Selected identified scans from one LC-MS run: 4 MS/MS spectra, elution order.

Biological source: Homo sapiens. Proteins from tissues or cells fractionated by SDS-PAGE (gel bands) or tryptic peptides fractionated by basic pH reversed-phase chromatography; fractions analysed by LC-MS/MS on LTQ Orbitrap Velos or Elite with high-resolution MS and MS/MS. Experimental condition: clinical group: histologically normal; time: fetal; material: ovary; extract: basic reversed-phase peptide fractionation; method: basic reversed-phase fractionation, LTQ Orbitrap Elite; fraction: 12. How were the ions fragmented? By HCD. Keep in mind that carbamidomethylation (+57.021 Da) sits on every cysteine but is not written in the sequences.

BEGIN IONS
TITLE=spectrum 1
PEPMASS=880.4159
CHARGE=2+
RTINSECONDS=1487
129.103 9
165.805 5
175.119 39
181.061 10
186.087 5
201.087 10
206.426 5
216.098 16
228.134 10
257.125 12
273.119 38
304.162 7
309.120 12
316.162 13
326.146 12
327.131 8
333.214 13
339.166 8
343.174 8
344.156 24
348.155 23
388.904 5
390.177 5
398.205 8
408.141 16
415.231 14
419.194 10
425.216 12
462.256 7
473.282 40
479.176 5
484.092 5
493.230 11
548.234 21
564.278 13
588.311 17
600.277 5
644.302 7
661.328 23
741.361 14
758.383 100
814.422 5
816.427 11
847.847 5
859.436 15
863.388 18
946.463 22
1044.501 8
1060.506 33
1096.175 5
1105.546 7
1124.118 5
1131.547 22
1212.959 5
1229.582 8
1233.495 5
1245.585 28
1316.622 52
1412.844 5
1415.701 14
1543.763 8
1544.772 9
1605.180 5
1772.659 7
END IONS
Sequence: SQGAVANANSTPPPYER at M+1
Match probability: 90%
Assigned peaks: [(758.383, "y6"), (1316.622, "y12"), (175.119, "y1"), (273.119, "b3"), (1060.506, "y9"), (1245.585, "y11"), (344.156, "b4"), (661.328, "y5"), (946.463, "y8"), (1131.547, "y10"), (216.098, "b2"), (859.436, "y7"), (741.361, "y6-NH3"), (1415.701, "y13"), (564.278, "y4"), (316.162, "a4"), (425.216, "b5-H2O"), (257.125, "int QGA"), (326.146, "b4-H2O"), (228.134, "int GAV"), (1544.772, "y15 13C"), (1543.763, "y15"), (327.131, "b4-NH3"), (304.162, "y2"), (644.302, "y5-NH3"), (186.087, "int QG")]

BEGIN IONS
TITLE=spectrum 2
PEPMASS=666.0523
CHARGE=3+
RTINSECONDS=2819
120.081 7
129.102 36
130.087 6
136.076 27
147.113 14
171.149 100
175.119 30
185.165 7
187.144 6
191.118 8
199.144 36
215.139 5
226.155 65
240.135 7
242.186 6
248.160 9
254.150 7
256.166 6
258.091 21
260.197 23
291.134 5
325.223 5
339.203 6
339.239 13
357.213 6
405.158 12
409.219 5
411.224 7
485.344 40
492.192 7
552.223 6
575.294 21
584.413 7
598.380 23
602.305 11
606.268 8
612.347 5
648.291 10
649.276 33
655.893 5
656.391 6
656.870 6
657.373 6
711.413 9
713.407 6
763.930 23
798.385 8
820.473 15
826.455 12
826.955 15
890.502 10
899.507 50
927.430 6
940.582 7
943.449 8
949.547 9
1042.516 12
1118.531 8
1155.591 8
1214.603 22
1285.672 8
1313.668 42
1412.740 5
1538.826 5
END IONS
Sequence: VVGTITDDVRVQEVPKLK
Match probability: 99%
Assigned peaks: [(171.149, "a2"), (226.155, "int PK"), (899.507, "y16^2+"), (485.344, "y4"), (199.144, "b2"), (129.102, "y1-H2O"), (598.380, "y10^2+"), (260.197, "y2"), (763.930, "y13^2+"), (820.473, "y14^2+"), (147.113, "y1"), (339.239, "int PKL"), (890.502, "y16-H2O^2+"), (940.582, "y8"), (584.413, "y5"), (187.144, "int TI-CO"), (256.166, "b3"), (339.203, "b4-H2O"), (656.391, "y11^2+ 13C"), (130.087, "y1-NH3"), (713.407, "y12^2+"), (242.186, "y2-H2O"), (357.213, "b4"), (215.139, "int TI"), (1412.740, "b13"), (655.893, "y11^2+"), (325.223, "int VPK")]

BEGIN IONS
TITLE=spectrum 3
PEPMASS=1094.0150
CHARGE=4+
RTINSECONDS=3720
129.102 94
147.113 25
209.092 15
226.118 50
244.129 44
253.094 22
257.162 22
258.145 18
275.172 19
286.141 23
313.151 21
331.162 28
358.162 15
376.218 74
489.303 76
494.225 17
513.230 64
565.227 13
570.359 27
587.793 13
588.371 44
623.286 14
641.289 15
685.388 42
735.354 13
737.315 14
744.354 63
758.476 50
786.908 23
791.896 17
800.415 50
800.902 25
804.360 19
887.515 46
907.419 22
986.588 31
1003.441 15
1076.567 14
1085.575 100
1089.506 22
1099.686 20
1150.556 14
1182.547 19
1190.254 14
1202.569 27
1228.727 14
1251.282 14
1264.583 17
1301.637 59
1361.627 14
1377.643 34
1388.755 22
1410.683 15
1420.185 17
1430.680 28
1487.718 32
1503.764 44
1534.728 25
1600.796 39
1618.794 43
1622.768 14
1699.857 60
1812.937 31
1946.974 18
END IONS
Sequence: DKSYQDAVLEDIFKKNDHDGDGFISPKEYNVYQHDEL at M+1
Match probability: 90%
Assigned peaks: [(513.230, "y4"), (226.118, "b2-H2O"), (244.129, "b2"), (1377.643, "b12"), (331.162, "b3"), (1534.728, "y12"), (286.141, "int DAV"), (907.419, "b8"), (1089.506, "prec-NH3^4+"), (313.151, "b3-H2O"), (804.360, "y6"), (494.225, "b4"), (1264.583, "b11"), (1410.683, "b25-H2O^2+"), (641.289, "y5"), (358.162, "y3-H2O"), (737.315, "b6"), (623.286, "y5-H2O"), (1190.254, "b31^3+")]

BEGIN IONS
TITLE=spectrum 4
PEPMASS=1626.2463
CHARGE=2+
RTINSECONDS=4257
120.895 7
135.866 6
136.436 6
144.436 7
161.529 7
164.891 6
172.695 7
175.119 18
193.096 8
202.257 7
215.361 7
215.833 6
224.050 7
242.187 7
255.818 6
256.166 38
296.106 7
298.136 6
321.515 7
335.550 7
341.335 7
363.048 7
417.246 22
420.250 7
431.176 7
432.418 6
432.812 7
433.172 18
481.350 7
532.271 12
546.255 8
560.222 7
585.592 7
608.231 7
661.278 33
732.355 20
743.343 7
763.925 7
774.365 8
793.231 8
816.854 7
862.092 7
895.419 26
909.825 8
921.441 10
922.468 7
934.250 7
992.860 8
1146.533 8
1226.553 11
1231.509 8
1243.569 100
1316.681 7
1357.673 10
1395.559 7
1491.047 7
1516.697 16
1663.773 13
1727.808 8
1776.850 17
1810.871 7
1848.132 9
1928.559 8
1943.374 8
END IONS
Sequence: GVVISDDEPGYDLDLFCIPNHYAEDLER
Match probability: 90%
Assigned peaks: [(1243.569, "y10"), (256.166, "b3"), (895.419, "y7"), (417.246, "y3"), (732.355, "y6"), (175.119, "y1"), (433.172, "int PGYD"), (1776.850, "y14"), (1516.697, "y12"), (1663.773, "y13"), (532.271, "y4"), (1226.553, "y10-NH3"), (546.255, "int PGYDL"), (1146.533, "y9"), (431.176, "int ISDD")]